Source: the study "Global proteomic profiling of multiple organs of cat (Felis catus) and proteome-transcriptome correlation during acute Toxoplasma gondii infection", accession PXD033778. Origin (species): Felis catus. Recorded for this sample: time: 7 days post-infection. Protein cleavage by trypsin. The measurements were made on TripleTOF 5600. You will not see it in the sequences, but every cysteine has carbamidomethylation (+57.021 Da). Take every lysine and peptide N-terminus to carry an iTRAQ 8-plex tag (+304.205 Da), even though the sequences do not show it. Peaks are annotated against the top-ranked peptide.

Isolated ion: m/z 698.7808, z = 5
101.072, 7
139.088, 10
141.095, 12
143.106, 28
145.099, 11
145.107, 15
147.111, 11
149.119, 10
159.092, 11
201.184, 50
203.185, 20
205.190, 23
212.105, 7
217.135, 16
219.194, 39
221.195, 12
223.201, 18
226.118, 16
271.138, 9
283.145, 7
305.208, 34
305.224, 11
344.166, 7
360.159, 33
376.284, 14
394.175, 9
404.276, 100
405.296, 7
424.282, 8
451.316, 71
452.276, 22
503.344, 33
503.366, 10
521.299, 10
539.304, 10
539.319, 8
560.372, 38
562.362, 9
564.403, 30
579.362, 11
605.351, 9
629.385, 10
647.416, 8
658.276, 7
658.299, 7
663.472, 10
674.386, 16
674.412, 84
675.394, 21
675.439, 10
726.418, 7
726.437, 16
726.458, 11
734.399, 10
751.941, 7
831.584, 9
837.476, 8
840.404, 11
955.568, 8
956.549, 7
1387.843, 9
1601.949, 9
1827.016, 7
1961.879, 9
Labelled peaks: 404.276: b1, 674.412: b4, 451.316: y1, 560.372: b3, 503.344: b2, 726.437: y3, 376.284: a1, 271.138: int VGN, 1387.843: y6, 1601.949: y8, 955.568: y5, 837.476: y4-NH3, 751.941: y7++, 101.072: imm Q
Interpretation: VVGNPFDSQTEQGPQVDKTQFQK (0.90)
Modifications: only the fixed ones
Molecular formula: C133[13C]21H245N40[15N]3O48
Precursor mass error: +0.2 ppm
Bond coverage: 10 of 22
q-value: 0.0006
Protein: Aldehyde dehydrogenase domain-containing protein (ALDH2, A0ABI8ADG5)
Taxon: Felis catus
Measured neutral mass: 3488.868 Da